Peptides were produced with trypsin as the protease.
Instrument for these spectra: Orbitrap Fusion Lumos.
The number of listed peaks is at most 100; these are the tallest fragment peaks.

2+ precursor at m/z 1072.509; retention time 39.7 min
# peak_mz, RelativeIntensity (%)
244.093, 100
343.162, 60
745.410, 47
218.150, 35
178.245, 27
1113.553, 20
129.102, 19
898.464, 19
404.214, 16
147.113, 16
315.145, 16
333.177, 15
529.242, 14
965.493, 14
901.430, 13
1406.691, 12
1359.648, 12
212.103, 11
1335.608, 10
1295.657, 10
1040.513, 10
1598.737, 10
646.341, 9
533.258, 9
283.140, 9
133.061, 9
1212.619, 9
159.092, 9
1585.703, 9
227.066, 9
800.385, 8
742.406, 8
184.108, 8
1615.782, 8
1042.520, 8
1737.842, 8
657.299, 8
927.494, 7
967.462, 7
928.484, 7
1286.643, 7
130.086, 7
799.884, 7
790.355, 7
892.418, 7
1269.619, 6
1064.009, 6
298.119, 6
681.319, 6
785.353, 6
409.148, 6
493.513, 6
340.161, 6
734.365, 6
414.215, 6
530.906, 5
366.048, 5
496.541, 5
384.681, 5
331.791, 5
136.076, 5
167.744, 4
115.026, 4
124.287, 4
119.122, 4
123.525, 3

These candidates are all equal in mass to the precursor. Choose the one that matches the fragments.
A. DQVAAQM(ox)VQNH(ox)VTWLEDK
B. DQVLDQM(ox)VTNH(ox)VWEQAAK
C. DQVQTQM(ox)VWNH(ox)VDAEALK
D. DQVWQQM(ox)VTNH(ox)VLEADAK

Selected: D, DQVWQQM(ox)VTNH(ox)VLEADAK.

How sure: fairly high
What each peak is: 129.10 y1-H2O, 130.09 y1-NH3, 147.11 y1, 159.09 immonium W, 218.15 y2, 227.07 b2-NH3, 244.09 b2, 315.15 internal WQ, 333.18 y3, 343.16 b3, 404.21 y4, 414.22 internal QVW, 529.24 b4, 533.26 y5, 646.34 y6, 657.30 b5, 745.41 y7, 785.35 b6, 799.88 y14-NH3 2+, 800.39 y14-NH3 2+ isotope, 892.42 y15-H2O 2+, 898.46 y8, 901.43 y15 2+, 967.46 b8-CH4SO, 1040.51 precursor-CH4SO 2+, 1113.55 y10, 1212.62 y11, 1295.66 y12-CH4SO, 1335.61 b11-CH4SO, 1359.65 y12, 1598.74 y14-NH3, 1615.78 y14